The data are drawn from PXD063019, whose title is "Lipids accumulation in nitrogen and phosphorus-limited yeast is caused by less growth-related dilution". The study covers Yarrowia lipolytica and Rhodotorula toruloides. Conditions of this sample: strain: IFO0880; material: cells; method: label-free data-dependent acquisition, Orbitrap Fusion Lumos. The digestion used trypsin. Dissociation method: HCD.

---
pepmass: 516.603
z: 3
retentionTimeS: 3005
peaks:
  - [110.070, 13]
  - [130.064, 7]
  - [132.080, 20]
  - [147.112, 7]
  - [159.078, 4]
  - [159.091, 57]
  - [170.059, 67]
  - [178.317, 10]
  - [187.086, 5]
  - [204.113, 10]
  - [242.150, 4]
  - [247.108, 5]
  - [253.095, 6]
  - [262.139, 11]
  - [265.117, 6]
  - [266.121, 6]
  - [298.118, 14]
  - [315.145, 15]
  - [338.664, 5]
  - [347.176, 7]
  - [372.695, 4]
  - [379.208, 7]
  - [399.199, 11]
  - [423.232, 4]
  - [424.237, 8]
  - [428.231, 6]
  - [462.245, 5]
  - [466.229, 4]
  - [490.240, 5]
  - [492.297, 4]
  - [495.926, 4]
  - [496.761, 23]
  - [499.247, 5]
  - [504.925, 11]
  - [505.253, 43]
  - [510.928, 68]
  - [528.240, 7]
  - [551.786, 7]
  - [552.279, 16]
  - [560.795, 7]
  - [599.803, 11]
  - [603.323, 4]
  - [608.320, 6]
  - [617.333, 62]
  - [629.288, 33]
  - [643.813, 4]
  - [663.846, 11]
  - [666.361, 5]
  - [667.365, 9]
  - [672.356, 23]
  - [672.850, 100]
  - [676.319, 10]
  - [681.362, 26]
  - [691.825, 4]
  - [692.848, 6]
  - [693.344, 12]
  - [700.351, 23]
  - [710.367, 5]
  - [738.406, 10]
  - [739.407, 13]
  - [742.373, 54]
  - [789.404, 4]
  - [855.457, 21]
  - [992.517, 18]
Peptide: WQLQHILTEHDK
Certainty: 99%
Alternatives: none found
Mods: none
Elemental formula: C70H106N20O20
Monoisotopic mass: 1546.7892 Da
Explained intensity: 65%
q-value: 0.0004
Explained peaks:
110.070  immonium H
147.112  y1
159.091  immonium W
242.150  internal QL
253.095  internal HD
262.139  y2
298.118  b2-NH3
315.145  b2
338.664  b5-NH3 2+
347.176  b5 2+
379.208  internal LQH
399.199  y3
428.231  b3
496.761  y8 2+
510.928  precursor-NH3 3+
528.240  y4
551.786  y9-H2O 2+
552.279  y9-NH3 2+
560.795  y9 2+
617.333  y10 2+
629.288  y5
672.356  y11-H2O 2+
672.850  y11-NH3 2+
676.319  b5-NH3
681.362  y11 2+
693.344  b5
742.373  y6
789.404  b6-NH3
855.457  y7
992.517  y8